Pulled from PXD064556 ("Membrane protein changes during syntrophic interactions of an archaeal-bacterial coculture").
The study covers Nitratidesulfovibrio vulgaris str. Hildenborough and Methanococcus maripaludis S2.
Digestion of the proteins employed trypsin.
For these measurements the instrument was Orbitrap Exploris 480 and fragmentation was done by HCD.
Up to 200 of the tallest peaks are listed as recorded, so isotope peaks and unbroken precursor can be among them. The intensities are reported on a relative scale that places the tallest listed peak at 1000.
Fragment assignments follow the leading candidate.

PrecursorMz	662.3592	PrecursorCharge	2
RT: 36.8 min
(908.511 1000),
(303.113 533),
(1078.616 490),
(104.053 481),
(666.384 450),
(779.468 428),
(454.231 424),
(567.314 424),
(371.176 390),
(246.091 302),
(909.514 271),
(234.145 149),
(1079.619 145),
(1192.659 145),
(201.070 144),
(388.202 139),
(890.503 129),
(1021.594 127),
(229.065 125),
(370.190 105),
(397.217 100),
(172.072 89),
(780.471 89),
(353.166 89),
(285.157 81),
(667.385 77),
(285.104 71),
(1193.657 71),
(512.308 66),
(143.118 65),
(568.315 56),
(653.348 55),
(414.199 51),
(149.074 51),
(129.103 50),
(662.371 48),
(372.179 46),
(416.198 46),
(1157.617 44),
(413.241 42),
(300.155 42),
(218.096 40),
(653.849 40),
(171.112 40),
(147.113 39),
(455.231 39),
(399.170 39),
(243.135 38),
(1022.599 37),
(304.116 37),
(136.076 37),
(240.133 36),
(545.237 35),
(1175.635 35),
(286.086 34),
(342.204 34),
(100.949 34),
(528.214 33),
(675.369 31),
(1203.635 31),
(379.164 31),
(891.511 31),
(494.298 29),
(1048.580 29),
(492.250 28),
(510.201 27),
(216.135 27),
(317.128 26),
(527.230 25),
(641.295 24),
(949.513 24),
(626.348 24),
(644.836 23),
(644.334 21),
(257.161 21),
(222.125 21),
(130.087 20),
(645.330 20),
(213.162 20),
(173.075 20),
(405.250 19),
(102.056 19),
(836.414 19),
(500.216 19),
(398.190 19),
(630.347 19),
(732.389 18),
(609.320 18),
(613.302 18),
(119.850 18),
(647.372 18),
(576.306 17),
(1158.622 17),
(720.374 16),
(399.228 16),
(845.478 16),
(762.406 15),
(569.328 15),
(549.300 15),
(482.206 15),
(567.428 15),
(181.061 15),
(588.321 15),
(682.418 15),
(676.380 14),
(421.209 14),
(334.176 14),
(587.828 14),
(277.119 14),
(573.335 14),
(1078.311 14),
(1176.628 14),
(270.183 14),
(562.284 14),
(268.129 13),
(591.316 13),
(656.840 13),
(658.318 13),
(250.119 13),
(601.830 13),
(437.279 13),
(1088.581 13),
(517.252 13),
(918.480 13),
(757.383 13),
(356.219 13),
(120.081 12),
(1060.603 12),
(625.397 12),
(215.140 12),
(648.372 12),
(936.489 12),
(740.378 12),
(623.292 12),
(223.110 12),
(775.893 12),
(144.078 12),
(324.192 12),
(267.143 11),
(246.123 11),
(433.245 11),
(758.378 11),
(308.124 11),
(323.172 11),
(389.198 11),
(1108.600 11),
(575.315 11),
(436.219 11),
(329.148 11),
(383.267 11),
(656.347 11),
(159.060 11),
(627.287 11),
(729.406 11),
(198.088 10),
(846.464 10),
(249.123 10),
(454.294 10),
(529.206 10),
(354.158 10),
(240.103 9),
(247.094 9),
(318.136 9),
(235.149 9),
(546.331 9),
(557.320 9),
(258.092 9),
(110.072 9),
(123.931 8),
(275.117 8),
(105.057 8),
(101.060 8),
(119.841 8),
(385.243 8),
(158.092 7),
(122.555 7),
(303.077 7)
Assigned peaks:
ion	m/z
y1	147.113
y2	234.145
y4	454.231
y5	567.314
y6	666.384
y7	779.468
y8	908.511
y9	1021.594
y10	1078.616
y11	1192.659
b2	246.091
b3	303.113
b4	416.198
b5	545.237
b6	658.318
y1-18	129.103
y1-17	130.087
y2-18	216.135
y4-18	436.219
y5-18	549.300
y8-18	890.503
y10-18	1060.603
y11-17	1175.635
y11-18^2+	587.828
y11-17^2+	588.321
b2-17	229.065
b3-18	285.104
b3-17	286.086
b4-18	398.190
b4-17	399.170
b5-18	527.230
b5-17	528.214
b6-17	641.295
a2	218.096
a3	275.117
a4	388.202
precursor-18^2+	653.348
int(GI-28)	143.118
int(NG-28)	144.078
int(GI)	171.112
int(NG)	172.072
int(IV)	213.162
int(IE-28)	215.140
int(IE)	243.135
int(VLG)	270.183
int(NGI)	285.157
int(GIE)	300.155
int(GYS)	308.124
int(EIV-18)	324.192
int(LGY)	334.176
int(EIV)	342.204
int(IEI)	356.219
int(IVLG)	383.267
int(GIEI)	413.241
int(NGIE)	414.199
int(LGYS)	421.209
int(VLGY)	433.245
Imm-E	102.056
Imm-M	104.053
Imm-Y	136.076
Imm-M M+1	105.057
int(NG) M+1	173.075
y2 M+1	235.149
b2 M+1	247.094
b3 M+1	304.116
y4 M+1	455.231
y5 M+1	568.315
precursor-18^2+ M+1	653.849
y6 M+1	667.385
y7 M+1	780.471
y8-18 M+1	891.511
y8 M+1	909.514
y9 M+1	1022.599
y10 M+1	1079.619
y11 M+1	1193.657
Putative peptide: MNGIEIVLGYSK (confidence 50%); else MNGIEIVIGYSK (confidence 50%)
The sequence fits with Ile and with Leu.